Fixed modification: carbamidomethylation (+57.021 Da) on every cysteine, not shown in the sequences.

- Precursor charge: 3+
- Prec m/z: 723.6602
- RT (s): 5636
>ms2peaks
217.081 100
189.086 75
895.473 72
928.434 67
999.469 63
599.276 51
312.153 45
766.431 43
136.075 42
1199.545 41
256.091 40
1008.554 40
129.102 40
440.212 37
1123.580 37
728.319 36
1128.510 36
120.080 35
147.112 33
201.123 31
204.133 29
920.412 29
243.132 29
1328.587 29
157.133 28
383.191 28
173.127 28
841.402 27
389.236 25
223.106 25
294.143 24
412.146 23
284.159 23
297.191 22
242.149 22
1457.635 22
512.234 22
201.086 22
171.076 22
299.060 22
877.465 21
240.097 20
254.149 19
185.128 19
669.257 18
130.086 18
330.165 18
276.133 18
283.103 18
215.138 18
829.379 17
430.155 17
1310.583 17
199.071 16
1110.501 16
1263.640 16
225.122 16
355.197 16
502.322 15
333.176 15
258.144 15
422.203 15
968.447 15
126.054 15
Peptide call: SELQ(-nh3)ASLEEAEASLEHEEGK, probability 0.70 or none of these, probability 0.30
Measured neutral mass: 2167.959 Da
Annotation: y1-H2O at 129.10; y1-NH3 at 130.09; y1 at 147.11; internal-SL-CO at 173.13; a2 at 189.09; b2-H2O at 199.07; internal-EA at 201.09; internal-SL at 201.12; y2 at 204.13; internal-EL-CO at 215.14; b2 at 217.08; internal-LQ(-nh3) at 225.12; internal-EL at 243.13; b3-H2O at 312.15; b3 at 330.17; y3 at 333.18; internal-LQ(-nh3)AS at 383.19; b5 at 512.23; y6 at 728.32; y15^2+ at 829.38; y17^2+ at 920.41; y8 at 928.43; y18-NH3^2+ at 968.45; y9 at 999.47; y10-H2O at 1110.50; y10 at 1128.51; y11 at 1199.55; b13 at 1328.59; y13 at 1457.64

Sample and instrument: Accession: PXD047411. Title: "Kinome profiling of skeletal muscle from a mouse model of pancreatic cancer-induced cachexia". Sample origin: Mus musculus. Sample details: strain: C57BL/6J; material: quadriceps muscle; extract: multiplexed kinase inhibitor bead enrichment. Enzyme used for proteolysis: trypsin. Instrument and fragmentation method: Q Exactive HF, HCD.